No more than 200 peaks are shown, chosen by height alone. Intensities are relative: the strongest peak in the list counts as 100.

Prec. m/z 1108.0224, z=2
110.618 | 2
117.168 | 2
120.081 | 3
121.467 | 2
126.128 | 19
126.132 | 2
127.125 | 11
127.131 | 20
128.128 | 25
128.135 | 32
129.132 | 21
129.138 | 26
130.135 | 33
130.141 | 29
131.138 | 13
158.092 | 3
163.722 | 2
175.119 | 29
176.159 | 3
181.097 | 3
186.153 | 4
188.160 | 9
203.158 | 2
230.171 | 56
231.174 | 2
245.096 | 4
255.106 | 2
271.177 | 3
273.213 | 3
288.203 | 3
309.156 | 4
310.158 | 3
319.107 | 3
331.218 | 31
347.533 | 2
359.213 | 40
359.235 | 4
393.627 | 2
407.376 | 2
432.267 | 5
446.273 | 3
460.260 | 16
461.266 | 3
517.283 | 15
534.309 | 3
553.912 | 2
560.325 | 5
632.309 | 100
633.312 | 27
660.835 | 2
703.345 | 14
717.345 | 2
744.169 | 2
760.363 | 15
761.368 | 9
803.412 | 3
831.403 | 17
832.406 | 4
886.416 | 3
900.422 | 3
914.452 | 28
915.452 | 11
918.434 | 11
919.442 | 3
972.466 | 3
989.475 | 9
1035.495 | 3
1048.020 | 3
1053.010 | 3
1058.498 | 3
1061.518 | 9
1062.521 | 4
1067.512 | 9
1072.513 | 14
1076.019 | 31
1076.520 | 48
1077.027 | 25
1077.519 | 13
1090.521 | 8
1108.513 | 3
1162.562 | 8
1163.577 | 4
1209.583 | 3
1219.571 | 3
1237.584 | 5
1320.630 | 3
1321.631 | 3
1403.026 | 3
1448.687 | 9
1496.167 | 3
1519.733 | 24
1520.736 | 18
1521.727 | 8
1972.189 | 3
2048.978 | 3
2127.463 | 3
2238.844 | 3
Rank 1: [TMT6plex]-ETGDAGASATFPM[Oxidation]QC[Carbamidomethyl]SALR (0.90); or [TMT6plex]-ETGDAGASATFP[Oxidation]MQC[Carbamidomethyl]SALR (0.10)
Localization is not certain.
Monoisotopic mass: 2214.0248 Da; Share of listed intensity explained: 89%; Termini: one end was not made by the enzyme; Residues the ladder does not order: P12-C15
Identified fragments, taking the likeliest candidate:
120.081 F immonium
126.128 reporter ion
126.132 reporter ion
127.125 reporter ion
127.131 reporter ion
128.128 reporter ion
128.135 reporter ion
129.132 reporter ion
129.138 reporter ion
130.135 reporter ion
130.141 reporter ion
131.138 reporter ion
158.092 y1-NH3
175.119 y1
230.171 cleaved tag
231.174 cleaved tag M+1
245.096 PM[Oxidation] internal
271.177 y2-NH3
288.203 y2
319.107 C[Carbamidomethyl]SA internal
331.218 a1
359.213 b1
359.235 y3
432.267 a2
446.273 y4
460.260 b2
461.266 b2 M+1
517.283 b3
632.309 b4
633.312 b4 M+1
703.345 b5
760.363 b6
761.368 b6 M+1
803.412 a7
831.403 b7
832.406 b7 M+1
900.422 b8-H2O
914.452 y8-CH4SO
915.452 y8-CH4SO M+1
918.434 b8
919.442 b8 M+1
989.475 b9
1061.518 y9-CH4SO
1062.521 a10
1072.513 b10-H2O
1076.019 parent-CH4SO²⁺
1076.520 parent-CH4SO²⁺ M+1
1077.027 parent-CH4SO²⁺ M+2
1077.519 parent-CH4SO²⁺ M+3
1090.521 b10
1162.562 y10-CH4SO
1219.571 b11-H2O
1237.584 b11
1320.630 y12-CH4SO
1321.631 y12-CH4SO M+1
1448.687 y14-CH4SO
1519.733 y15-CH4SO
1520.736 y15-CH4SO M+1
1521.727 y15-CH4SO M+2

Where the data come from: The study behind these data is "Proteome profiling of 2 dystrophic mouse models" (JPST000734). The origin of the sample is Mus musculus. Recorded for this sample: strain: C57BL/6 background; material: tibialis anterior muscle; health: mixed: healthy and Duchenne muscular dystrophy models; time: 80 weeks of age; multiplexed genotypes: wild type, mdx, mdx52 (3 mice each); fraction: IEF fraction 30. Peptides were generated by digestion with trypsin. MS/MS on Q Exactive, fragmentation by HCD.